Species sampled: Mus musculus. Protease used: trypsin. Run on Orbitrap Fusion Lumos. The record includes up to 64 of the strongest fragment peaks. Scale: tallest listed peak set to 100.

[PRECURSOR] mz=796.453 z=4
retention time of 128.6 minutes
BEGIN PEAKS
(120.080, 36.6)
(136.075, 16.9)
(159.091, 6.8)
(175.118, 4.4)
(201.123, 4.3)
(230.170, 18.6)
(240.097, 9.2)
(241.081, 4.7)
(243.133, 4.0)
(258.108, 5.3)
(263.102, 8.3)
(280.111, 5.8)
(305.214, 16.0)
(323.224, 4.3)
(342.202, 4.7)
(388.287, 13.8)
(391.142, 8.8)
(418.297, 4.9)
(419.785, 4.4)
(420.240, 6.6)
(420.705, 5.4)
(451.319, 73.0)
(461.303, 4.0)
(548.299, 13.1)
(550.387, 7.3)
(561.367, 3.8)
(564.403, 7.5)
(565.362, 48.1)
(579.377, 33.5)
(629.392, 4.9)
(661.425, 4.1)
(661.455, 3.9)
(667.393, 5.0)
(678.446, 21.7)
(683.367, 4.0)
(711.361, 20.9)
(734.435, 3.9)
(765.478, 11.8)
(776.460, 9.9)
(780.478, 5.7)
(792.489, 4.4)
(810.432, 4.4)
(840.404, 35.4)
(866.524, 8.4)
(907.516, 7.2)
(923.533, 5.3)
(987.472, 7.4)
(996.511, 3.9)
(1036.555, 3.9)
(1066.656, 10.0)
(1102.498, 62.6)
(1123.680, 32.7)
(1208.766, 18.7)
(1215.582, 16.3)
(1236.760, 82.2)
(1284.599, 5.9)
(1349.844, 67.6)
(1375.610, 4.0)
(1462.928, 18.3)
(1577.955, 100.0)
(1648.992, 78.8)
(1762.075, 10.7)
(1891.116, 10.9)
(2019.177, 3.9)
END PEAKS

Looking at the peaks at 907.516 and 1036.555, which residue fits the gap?
Subtraction gives 129.039, which matches the residue mass of glutamate (E) (129.043).

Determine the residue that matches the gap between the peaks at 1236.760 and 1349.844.
The gap comes to 113.084. The residue that fits is leucine or isoleucine (L/I), residue mass 113.084.

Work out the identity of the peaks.
451.319  y1 +K(+304.21)
565.362  y2 +N
678.446  y3 +I
792.489  y4 +N
907.516  y5 +D
1036.555  y6 +E
711.361  y9 2+ +EQQ
419.785  b2 2+ +(+304.21)-K(+304.21)T
1066.656  b4 +PM
1123.680  b5 +G
1236.760  b6 +I
1349.844  b7 +I
1462.928  b8 +L
1577.955  b9 +D
1648.992  b10 +A
1762.075  b11 +L
1891.116  b12 +E
2019.177  b13 +Q
661.425  y3-NH3
780.478  b9-H2O 2+
1208.766  a6
240.097  internal EQ-H2O
243.133  internal LE
258.108  internal EQ
342.202  internal ILD
305.214  whole tag

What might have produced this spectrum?
(+304.21)-K(+304.21)TPMGIILDALEQQEDNINK(+304.21), probability 99%
Apparently also in the isolation window: (+304.21)-DAGYEFDIC(+57.02)FTSVQK(+304.21) (3+, m/z 796.74): b3 548.299, y2 579.377, y4 765.478, b5 840.404, y5 866.524, b6 987.472, b7 1102.498, b8 1215.582, b9 1375.610